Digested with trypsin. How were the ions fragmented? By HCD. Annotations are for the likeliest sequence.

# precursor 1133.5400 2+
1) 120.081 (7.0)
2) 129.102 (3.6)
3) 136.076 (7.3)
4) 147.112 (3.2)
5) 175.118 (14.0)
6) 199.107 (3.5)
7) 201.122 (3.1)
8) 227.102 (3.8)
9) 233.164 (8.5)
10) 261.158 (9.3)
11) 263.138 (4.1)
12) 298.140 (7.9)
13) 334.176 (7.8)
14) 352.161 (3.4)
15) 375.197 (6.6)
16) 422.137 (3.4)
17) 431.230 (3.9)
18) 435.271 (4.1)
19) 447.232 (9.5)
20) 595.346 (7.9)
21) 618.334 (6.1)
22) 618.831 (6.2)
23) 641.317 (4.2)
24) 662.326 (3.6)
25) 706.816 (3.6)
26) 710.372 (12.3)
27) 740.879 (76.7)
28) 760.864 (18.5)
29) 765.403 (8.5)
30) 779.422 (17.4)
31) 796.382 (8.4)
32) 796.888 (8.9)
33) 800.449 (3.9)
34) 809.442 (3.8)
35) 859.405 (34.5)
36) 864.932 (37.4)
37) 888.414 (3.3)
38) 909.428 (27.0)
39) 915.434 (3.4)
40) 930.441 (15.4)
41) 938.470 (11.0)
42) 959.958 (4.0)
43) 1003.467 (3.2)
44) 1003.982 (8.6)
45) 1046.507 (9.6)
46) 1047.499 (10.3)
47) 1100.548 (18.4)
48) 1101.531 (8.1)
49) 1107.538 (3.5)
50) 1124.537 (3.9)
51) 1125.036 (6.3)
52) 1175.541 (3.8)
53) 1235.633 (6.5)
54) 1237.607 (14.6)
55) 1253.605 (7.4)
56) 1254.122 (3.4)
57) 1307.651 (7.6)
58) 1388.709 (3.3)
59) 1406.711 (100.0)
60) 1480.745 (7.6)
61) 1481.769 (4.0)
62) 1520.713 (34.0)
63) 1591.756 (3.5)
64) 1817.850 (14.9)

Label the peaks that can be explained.
175.118 -> y1, 447.232 -> y4, 859.405 -> y7, 930.441 -> y8, 1100.548 -> y10, 1237.607 -> y11, 1520.713 -> y14, 760.864 -> y14^2, 1591.756 -> y15, 796.382 -> y15^2, 1817.850 -> y17, 909.428 -> y17^2, 959.958 -> y18^2, 1003.467 -> y19^2, 261.158 -> b2, 431.230 -> b4-H2O, 233.164 -> a2, 1124.537 -> parent-H2O^2, 1125.036 -> parent-NH3^2, 298.140 -> int PEA, 120.081 -> immonium F, 796.888 -> y15^2 iso1

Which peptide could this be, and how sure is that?
IFSTPEAPGEHGLAPWEQGSR, 0.99